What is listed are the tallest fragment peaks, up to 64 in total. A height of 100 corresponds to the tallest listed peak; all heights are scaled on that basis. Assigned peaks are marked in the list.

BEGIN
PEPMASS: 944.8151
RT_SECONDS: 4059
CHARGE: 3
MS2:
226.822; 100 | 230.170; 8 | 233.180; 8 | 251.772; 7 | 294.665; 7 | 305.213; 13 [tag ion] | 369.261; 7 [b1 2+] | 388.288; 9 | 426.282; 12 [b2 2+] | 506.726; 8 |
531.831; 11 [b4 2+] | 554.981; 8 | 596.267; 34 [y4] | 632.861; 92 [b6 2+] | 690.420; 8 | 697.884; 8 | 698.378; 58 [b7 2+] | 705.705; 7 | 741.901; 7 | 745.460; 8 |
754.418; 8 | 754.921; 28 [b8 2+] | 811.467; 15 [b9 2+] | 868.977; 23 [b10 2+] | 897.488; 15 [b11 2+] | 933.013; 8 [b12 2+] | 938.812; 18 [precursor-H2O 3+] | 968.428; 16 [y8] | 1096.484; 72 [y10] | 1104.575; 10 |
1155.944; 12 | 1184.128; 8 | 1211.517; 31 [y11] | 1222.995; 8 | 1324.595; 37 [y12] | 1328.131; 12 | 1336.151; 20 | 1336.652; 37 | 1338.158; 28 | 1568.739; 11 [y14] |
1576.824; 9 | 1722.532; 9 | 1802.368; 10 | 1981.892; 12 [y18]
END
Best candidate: [+304.2071]-K[+304.2071]NPNSDMILDGASGLDEYER
Confidence: 99%
Chemical formula: C108[13C]14H196N28[15N]4O42S; Mass error: -0.8 ppm; Share of listed intensity explained: 59%; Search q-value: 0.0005; Species: Bdellovibrio bacteriovorus; Measured neutral mass: 2831.423 Da; Residues the ladder does not order: P3-N4, S5-D6, S13-D16, E17-R20

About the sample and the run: The origin of the sample is Bdellovibrio bacteriovorus HD100. Experimental condition: strain: HD100 and K-12 MG1655; material: cell pellet; genotype: wild type; medium: Ca/HEPES buffer. The proteins were cleaved with trypsin. Spectra from Orbitrap Fusion Lumos.